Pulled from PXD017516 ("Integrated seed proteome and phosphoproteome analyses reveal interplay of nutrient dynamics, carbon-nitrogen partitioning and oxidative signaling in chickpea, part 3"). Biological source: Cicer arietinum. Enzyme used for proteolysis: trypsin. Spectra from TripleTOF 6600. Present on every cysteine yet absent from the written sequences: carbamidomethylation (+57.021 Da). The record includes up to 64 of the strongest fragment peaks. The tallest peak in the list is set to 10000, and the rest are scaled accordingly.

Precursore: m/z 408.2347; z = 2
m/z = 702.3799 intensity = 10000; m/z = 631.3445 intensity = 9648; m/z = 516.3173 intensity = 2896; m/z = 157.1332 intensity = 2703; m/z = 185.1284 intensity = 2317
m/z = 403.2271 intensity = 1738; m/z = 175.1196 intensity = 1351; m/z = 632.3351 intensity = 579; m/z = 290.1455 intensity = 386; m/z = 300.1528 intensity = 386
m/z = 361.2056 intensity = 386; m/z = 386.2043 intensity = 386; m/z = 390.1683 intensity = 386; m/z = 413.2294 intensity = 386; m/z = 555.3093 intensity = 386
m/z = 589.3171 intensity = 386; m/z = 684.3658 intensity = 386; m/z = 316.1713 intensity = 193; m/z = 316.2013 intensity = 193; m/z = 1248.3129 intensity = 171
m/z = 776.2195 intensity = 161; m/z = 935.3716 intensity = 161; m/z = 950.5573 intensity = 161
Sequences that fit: {"IADIIDR": "probable", "LADLLDR": "outside chance"}
The I/L forms fit the peaks equally well.
Elemental formula: C35H62N10O12
Mass error: -0.0 ppm
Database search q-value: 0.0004
Observed mass: 814.455 Da
Peak identities (top candidate):
702.3799,y6
631.3445,y5
516.3173,y4
157.1332,a2
185.1284,b2
403.2271,y3
175.1196,y1
290.1455,y2
300.1528,b3
386.2043,y3-NH3
684.3658,y6-H2O
316.1713,y5++